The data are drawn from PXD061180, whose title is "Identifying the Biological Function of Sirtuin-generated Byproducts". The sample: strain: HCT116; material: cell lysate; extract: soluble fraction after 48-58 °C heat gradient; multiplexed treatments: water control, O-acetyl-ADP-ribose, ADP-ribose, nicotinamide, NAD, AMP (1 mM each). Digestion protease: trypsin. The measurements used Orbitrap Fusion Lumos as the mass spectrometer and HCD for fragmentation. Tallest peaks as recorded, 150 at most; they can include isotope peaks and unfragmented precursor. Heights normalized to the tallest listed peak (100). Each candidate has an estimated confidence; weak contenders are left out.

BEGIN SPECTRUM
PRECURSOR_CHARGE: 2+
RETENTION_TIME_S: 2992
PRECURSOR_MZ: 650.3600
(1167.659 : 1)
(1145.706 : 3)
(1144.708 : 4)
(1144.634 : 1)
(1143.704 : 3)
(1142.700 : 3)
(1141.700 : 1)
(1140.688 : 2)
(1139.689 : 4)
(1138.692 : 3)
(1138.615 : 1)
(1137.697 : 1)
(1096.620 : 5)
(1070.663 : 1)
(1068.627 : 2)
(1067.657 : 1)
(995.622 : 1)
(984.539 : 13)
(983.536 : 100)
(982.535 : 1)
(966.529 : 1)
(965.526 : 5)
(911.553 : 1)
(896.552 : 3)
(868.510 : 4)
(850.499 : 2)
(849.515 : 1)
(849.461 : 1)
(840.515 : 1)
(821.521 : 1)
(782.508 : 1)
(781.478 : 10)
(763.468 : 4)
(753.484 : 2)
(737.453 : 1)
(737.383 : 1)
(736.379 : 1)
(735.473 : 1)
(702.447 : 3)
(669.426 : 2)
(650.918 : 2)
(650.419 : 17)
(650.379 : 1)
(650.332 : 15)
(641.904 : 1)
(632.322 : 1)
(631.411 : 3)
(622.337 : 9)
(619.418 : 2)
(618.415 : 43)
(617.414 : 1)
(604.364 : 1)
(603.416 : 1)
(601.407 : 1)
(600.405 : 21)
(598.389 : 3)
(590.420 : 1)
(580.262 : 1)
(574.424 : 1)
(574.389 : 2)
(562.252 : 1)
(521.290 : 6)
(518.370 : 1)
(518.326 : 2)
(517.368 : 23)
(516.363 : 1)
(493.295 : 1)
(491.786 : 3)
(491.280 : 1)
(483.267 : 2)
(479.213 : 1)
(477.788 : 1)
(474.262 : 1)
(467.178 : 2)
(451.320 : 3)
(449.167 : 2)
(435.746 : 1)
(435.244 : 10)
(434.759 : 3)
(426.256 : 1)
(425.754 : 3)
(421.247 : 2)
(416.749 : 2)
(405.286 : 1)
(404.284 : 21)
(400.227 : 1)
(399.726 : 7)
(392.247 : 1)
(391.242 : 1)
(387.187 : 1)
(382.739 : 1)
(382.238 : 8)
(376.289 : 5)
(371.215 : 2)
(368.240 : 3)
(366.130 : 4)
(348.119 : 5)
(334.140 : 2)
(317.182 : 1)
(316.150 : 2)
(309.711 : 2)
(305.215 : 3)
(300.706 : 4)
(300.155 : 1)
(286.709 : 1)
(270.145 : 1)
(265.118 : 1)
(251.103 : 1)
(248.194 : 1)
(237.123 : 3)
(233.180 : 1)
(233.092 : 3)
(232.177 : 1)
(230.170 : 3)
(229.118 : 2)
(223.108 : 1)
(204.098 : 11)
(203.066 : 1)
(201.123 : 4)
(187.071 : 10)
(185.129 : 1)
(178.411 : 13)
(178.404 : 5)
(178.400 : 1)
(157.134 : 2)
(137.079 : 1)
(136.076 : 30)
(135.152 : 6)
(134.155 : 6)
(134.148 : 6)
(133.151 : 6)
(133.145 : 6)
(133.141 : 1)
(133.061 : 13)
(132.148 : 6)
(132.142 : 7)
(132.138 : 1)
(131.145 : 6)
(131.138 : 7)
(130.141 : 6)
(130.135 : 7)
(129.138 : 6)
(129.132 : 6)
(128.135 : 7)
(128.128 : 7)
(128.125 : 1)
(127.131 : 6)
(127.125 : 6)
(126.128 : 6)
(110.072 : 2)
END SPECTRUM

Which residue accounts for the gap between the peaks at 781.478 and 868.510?
Peak-to-peak difference 87.032; matches serine (S), residue mass 87.032.

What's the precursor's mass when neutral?
From (m/z − 1.00728) × 2 we get 1298.705 Da.

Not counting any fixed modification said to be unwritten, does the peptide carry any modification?
Yes, as follows: a TMTpro tag on the N-terminus.

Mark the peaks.
126.128 reporter, 127.125 reporter, 127.131 reporter, 128.125 reporter, 128.128 reporter, 128.135 reporter, 129.132 reporter, 129.138 reporter, 130.135 reporter, 130.141 reporter, 131.138 reporter, 131.145 reporter, 132.138 reporter, 132.142 reporter, 132.148 reporter, 133.141 reporter, 133.145 reporter, 133.151 reporter, 134.148 reporter, 134.155 reporter, 135.152 reporter, 136.076 imm. Y, 137.079 imm. Y isotope, 157.134 int(LA-CO), 185.129 int(LA), 187.071 y2-NH3, 201.123 int(DL-CO), 203.066 int(SD), 204.098 y2, 223.108 int(YS-CO), 229.118 int(DL), 233.092 int(YS-H2O), 237.123 int(TY-CO), 251.103 int(YS), 265.118 int(TY), 300.155 y3-NH3, 305.215 intact tag, 316.150 int(SDL), 317.182 y3, 348.119 int(YSD-H2O), 366.130 int(YSD), 376.289 a1, 387.187 int(SDLA), 404.284 b1, 405.286 b1 isotope, 467.178 int(TYSD), 479.213 int(YSDL), 517.368 b2, 518.370 b2 isotope, 590.420 a3, 600.405 b3-H2O, 601.407 b3-H2O isotope, 618.415 b3, 619.418 b3 isotope, 753.484 a4, 763.468 b4-H2O, 781.478 b4, 840.515 a5, 850.499 b5-H2O, 868.510 b5, 965.526 b6-H2O, 966.529 b6-H2O isotope, 983.536 b6, 984.539 b6 isotope, 1068.627 a7, 1096.620 b7, 1167.659 b8

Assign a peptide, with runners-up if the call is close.
[TMTpro]-VLTYSDLAN (secure)

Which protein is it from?
Chromatin accessibility complex protein 1 (CHRAC1, Q9NRG0), residues 71 to 79.

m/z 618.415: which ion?
The peak at m/z 618.415 belongs to b3, i.e. the first 3 residues (VLT), charge 1+.

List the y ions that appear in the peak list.
y2 and y3.

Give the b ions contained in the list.
b1, b2, b3, b4, b5, b6, b7 and b8.